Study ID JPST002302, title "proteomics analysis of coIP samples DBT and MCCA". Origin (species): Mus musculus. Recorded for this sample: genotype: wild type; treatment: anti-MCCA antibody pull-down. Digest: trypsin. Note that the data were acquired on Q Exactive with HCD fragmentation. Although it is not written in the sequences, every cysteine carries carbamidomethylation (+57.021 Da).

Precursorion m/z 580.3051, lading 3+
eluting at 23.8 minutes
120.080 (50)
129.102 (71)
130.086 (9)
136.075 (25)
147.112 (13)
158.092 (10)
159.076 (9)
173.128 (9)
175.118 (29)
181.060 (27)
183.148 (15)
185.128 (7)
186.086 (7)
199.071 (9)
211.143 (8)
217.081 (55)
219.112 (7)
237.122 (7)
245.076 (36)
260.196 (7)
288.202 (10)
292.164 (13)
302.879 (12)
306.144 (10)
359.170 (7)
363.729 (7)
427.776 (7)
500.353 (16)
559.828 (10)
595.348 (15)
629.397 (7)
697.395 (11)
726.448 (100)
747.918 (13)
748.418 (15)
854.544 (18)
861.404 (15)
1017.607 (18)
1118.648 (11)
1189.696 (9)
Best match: DETGFATYKPQ[Deamidated]VIIR
Confidence: confident, 99%
Other possibilities: none in contention
Modified residues: deamidation on Q11
Elemental formula: C79H123N19O25
Calculated mass: 1737.8938 Da
Precursor mass error: -0.2 ppm
Matched intensity: 70%
Bond coverage: 11 of 14
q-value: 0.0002
Species: Mus musculus
Precursor neutral mass: 1737.893 Da
Order taken from the database: D1-E2, G4-F5, V12-I13
Interpreted peaks:
m/z 120.080: imm F
m/z 136.075: imm Y
m/z 158.092: y1-NH3
m/z 159.076: int TG
m/z 175.118: y1
m/z 217.081: a2
m/z 219.112: int FA
m/z 245.076: b2
m/z 288.202: y2
m/z 292.164: int YK
m/z 306.144: int TGF
m/z 363.729: y6++
m/z 427.776: y7++
m/z 500.353: y4
m/z 559.828: y9++
m/z 595.348: y10++
m/z 629.397: y5
m/z 697.395: y12++
m/z 726.448: y6
m/z 747.918: y13++
m/z 748.418: y13++ isotope
m/z 854.544: y7
m/z 1017.607: y8
m/z 1118.648: y9
m/z 1189.696: y10